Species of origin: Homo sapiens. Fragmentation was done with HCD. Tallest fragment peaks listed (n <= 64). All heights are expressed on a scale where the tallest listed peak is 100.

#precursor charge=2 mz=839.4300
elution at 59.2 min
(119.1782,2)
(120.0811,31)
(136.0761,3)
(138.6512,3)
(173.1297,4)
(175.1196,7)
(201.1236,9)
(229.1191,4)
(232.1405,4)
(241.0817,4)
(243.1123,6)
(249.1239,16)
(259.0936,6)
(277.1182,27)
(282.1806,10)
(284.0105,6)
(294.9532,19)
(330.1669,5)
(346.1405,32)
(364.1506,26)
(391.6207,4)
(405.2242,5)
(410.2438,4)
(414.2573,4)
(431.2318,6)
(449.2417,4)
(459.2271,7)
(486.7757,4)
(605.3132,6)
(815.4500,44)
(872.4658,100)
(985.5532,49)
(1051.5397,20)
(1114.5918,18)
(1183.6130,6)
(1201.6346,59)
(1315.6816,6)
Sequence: FESISELGPLELMGR, probability 0.99
Modified residues: none | Intensity explained: 80% | Backbone bonds with an ion: 11 of 14 | Measured neutral mass: 1676.845 Da
What each peak is: y1 +R = 175.1196 | y2 +G = 232.1405 | y5 +ELM = 605.3132 | y7 +PL = 815.4500 | y8 +G = 872.4658 | y9 +L = 985.5532 | y10 +E = 1114.5918 | y11 +S = 1201.6346 | b2 +FE = 277.1182 | b3 +S = 364.1506 | b12 = 1315.6816 | y11-H2O = 1183.6130 | b3-H2O = 346.1405 | b4-H2O = 459.2271 | a2 = 249.1239 | internal SI-CO = 173.1297 | internal SI = 201.1236 | internal ESI = 330.1669 | imm(F) = 120.0811